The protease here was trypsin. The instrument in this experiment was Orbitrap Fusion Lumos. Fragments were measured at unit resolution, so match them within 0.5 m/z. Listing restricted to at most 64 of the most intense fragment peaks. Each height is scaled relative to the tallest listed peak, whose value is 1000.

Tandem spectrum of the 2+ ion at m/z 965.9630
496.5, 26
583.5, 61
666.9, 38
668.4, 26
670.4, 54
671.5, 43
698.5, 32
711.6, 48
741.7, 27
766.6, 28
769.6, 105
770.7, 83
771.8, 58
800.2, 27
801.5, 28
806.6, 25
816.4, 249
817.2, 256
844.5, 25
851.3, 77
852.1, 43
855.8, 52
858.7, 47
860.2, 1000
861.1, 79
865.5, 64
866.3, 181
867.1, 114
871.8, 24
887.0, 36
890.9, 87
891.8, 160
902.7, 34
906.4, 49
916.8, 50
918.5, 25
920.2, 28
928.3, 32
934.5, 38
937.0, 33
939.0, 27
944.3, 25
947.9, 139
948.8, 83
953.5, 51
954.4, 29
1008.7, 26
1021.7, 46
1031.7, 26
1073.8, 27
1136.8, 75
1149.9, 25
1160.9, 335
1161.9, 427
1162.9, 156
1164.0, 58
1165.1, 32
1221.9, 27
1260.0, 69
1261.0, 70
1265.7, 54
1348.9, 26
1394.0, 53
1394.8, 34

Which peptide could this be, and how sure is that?
VLPDLQEDYFQSSFSR, probability 99%

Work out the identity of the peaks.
{"496.5": "y4+", "583.5": "y5+", "711.6": "y6+", "858.7": "y7+", "1021.7": "y8+", "1136.8": "y9+", "1265.7": "y10+", "860.2": "y14++", "1073.8": "b9+", "1348.9": "b11+"}

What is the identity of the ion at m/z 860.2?
m/z 860.2 corresponds to y14++, i.e. the last 14 residues (PDLQEDYFQSSFSR), charge 2+.

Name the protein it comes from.
RNA helicase (SELMODRAFT_10661, D8RY10), residues 522 to 537.

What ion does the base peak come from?
The ion at m/z 860.2 is y14++, corresponding to the last 14 residues (PDLQEDYFQSSFSR), charge 2+.

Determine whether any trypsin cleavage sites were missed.
Count: 0.